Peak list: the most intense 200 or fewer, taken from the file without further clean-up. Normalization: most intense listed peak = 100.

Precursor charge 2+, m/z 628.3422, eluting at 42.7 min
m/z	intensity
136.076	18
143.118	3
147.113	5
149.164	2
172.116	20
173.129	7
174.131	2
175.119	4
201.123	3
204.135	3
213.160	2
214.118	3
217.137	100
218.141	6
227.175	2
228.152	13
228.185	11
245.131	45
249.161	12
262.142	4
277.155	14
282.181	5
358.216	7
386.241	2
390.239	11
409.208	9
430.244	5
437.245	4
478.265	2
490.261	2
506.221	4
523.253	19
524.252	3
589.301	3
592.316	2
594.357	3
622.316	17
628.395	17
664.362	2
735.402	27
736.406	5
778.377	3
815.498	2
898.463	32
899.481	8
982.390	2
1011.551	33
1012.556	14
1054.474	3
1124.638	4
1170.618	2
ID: MILYLVNFDK
Probability correct: 99%
Competing matches: nothing close
Chemical formula: C60H94N12O15S; Monoisotopic mass: 1254.6682 Da; Error: +1.3 ppm; Explained intensity: 74%; Bond coverage: 9 of 9; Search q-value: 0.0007
Peaks accounted for: a2 = 217.14 | b2 = 245.13 | y8 = 1011.55 | y7 = 898.46 | y6 = 735.40 | y4 = 523.25 | imm. Y = 136.08 | y5 = 622.32 | int. LY = 277.16 | y8 isotope = 1012.56 | int. LY-CO = 249.16 | int. ILY = 390.24 | y3 = 409.21 | b3 = 358.22 | a2 isotope = 218.14 | y1 = 147.11 | y6 isotope = 736.41 | y2 = 262.14 | y9 = 1124.64 | y4-NH3 = 506.22 | int. VN = 214.12 | y4 isotope = 524.25 | int. IL = 227.18 | int. LV = 213.16

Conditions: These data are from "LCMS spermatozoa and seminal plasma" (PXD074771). The sample is from Equus caballus. Experimental condition: material: spermatozoa (semen pellet). The proteins were cleaved with trypsin. Spectra from Q Exactive HF, fragmentation method HCD.